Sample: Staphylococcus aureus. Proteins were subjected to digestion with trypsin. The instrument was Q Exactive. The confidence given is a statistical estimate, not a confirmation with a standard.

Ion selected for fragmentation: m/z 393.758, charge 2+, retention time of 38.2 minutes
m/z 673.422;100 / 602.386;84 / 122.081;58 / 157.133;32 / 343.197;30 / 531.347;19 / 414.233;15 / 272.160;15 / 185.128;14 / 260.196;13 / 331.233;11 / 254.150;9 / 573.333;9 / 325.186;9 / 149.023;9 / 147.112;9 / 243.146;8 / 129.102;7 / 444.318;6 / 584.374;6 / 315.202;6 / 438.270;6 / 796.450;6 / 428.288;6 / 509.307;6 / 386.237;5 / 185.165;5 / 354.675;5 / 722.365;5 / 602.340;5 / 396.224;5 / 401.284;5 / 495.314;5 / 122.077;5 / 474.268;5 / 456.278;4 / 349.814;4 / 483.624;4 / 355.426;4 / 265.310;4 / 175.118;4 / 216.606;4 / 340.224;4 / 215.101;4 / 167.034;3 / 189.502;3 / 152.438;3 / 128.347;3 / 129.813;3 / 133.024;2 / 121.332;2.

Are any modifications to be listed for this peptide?
No, none to report.

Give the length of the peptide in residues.
8 residues.

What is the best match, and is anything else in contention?
IAASLALK
Est. probability: 99%

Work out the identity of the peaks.
mz,ion
673.42,y7
602.39,y6
157.13,a2
343.20,b4
531.35,y5
272.16,internal ASL
185.13,b2
260.20,y2
331.23,y3
254.15,internal ASL-18
325.19,b4-18
147.11,y1
129.10,y1-18
444.32,y4
584.37,y6-18
315.20,a4
438.27,b5-18
428.29,a5
509.31,b6-18
456.28,b5